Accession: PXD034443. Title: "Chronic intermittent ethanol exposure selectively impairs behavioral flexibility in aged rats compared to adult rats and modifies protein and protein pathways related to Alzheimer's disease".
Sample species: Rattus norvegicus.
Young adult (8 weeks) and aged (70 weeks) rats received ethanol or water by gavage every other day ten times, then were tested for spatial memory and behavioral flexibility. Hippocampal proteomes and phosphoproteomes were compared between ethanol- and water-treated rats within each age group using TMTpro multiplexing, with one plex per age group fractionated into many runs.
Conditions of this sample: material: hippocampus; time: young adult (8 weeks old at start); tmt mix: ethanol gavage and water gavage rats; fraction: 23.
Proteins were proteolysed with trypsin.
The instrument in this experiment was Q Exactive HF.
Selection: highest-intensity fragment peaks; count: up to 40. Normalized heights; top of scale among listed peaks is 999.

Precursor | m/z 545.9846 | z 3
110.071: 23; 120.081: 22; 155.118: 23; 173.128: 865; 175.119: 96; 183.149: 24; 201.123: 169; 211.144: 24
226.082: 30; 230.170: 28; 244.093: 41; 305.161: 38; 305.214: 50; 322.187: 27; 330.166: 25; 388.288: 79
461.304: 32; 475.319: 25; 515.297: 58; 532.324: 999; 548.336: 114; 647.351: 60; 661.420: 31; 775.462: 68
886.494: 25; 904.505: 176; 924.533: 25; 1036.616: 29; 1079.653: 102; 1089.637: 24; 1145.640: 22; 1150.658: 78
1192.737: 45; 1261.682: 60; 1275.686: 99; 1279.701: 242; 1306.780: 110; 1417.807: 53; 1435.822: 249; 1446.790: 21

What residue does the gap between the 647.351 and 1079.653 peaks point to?
The match is lysine (K) with a TMTpro tag: gap 432.302, residue mass 432.302.

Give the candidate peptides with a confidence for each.
TVENIK(+304.21)DPLFR
Conf.: confident

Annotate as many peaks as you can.
F immonium 120.081
a2+ 173.128
y1+ 175.119
int. PL-CO 183.149
b2+ 201.123
int. PL 211.144
int. EN-H2O 226.082
int. EN 244.093
y2-NH3+ 305.161
cleaved tag 305.214
y2+ 322.187
b3+ 330.166
y4-NH3+ 515.297
y4+ 532.324
int. K(+304.21)D 548.336
y5+ 647.351
int. IK(+304.21)D 661.420
int. NIK(+304.21)D 775.462
y6+ 1079.653
y7+ 1192.737
y8+ 1306.780
y9-H2O+ 1417.807
y9+ 1435.822

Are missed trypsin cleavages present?
1 left uncut: after K6.

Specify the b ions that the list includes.
b2 and b3.

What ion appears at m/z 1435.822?
The signal at m/z 1435.822 is annotated y9+: the last 9 residues (ENIKDPLFR), charge 1+.

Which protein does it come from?
Cytoplasmic dynein 1 heavy chain 1 (Dync1h1, P38650), residues 4399 to 4409.